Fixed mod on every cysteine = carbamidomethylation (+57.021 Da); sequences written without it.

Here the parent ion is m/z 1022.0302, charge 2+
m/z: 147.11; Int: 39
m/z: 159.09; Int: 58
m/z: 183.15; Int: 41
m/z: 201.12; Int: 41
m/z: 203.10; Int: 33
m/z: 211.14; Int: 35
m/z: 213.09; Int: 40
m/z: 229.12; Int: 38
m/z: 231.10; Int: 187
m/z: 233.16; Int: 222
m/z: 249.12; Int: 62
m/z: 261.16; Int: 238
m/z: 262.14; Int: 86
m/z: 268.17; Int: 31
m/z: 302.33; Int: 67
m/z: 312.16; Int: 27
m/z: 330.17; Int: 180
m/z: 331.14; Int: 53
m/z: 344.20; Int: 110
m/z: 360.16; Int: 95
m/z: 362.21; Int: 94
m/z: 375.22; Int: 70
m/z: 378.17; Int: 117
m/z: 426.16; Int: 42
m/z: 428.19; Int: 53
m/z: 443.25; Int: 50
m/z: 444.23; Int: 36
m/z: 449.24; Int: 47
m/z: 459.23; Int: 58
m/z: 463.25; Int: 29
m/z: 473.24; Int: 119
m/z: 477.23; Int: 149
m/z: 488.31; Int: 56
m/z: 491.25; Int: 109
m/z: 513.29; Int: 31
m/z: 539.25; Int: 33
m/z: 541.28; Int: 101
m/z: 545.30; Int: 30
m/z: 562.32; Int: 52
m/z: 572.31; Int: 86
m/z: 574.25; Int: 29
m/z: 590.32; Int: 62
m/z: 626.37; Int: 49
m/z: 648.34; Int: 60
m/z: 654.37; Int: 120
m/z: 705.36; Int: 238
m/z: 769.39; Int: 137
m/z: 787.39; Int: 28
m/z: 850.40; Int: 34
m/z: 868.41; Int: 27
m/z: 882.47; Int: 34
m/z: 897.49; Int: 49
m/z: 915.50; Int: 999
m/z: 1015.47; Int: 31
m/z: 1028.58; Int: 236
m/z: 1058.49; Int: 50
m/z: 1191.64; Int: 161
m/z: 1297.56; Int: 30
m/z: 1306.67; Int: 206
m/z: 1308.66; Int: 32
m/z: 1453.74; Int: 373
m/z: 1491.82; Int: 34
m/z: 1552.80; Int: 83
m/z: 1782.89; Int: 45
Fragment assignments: 147.11 y1, 262.14 y2, 375.22 y3, 488.31 y4, 648.34 y5, 705.36 y6, 915.50 y8, 1028.58 y9, 1191.64 y10, 1306.67 y11, 1453.74 y12, 1552.80 y13, 1782.89 y15, 261.16 b2, 362.21 b3, 491.25 b4, 590.32 b5, 1015.47 b8, 897.49 y8-H2O, 449.24 y8-H2O 2+, 344.20 b3-H2O, 473.24 b4-H2O, 572.31 b5-H2O, 233.16 a2, 463.25 a4, 562.32 a5, 183.15 internal-LP-CO, 201.12 internal-EV-CO, 203.10 internal-TE-CO, 211.14 internal-LP, 213.09 internal-TE-H2O, 229.12 internal-EV, 231.10 internal-TE, 249.12 internal-FT, 268.17 internal-PIG, 312.16 internal-TEV-H2O, 330.17 internal-TEV, 360.16 internal-FTE-H2O, 378.17 internal-FTE, 426.16 internal-FDY, 428.19 internal-PIGC, 444.23 internal-IGCL, 477.23 internal-FTEV, 539.25 internal-FDYL, 541.28 internal-PIGCL, 654.37 internal-PIGCLI
Proposed peptide: IFTEVFDYLPIGCLIDK, 99%
PTMs: only the fixed ones
Chemical formula: C97H147N19O27S
Monoisotopic mass: 2042.0435 Da
Matched intensity: 87%
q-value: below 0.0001
Protein match: Serine/threonine-protein phosphatase (QR46_3940, A0A132NPY0)
Position in protein: 132-148
Order not fixed by the main ion series: I1-F2, P10-I11

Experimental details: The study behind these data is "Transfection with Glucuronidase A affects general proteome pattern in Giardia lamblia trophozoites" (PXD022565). Sample origin: Giardia duodenalis assemblage B. Experimental condition: strain: WBC6; material: trophozoites; genotype: wild type (untransfected); medium: modified TYI-S-33. Digestion protease: trypsin. Fragment spectra were generated by HCD and measured on Q Exactive HF.